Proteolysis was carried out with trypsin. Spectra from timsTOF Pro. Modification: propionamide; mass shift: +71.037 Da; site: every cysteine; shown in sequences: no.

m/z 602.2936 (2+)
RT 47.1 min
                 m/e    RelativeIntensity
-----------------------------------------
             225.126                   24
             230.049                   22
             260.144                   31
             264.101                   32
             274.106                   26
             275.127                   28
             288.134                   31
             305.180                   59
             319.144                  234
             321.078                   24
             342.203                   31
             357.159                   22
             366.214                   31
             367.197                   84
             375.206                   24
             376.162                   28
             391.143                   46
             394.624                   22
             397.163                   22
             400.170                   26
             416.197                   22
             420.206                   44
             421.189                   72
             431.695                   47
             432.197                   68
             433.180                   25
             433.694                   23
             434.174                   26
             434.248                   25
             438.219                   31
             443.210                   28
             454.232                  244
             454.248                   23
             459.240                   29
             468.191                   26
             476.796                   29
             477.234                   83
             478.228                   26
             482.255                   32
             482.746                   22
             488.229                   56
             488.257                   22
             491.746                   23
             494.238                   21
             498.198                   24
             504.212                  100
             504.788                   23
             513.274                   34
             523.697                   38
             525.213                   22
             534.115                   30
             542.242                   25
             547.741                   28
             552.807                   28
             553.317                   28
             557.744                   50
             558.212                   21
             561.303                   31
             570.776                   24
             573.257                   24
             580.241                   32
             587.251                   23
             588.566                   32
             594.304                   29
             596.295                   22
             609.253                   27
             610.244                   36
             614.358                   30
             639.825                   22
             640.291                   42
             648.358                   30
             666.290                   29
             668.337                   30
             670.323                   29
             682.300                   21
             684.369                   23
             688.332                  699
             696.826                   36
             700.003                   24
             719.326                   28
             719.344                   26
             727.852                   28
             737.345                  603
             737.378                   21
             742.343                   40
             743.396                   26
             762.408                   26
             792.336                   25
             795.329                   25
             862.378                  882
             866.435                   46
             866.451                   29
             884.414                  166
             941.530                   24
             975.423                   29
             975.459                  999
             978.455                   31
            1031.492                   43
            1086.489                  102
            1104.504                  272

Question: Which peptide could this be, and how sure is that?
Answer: VELCSFSGYK, 99%

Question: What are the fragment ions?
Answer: 367.197 y3; 454.232 y4; 688.332 y6; 862.378 y7; 431.695 y7++; 975.459 y8; 488.229 y8++; 1104.504 y9; 342.203 b3; 670.323 y6-H2O; 1086.489 y9-H2O; 504.212 internal ELCS

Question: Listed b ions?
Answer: b3.

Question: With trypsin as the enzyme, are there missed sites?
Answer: None present.

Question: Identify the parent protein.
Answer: Large ribosomal subunit protein eL24 (RPL24, P83731), residues 3 to 12.

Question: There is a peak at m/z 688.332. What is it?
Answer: At m/z 688.332 the ion is y6, which denotes the last 6 residues (SFSGYK), charge 1+.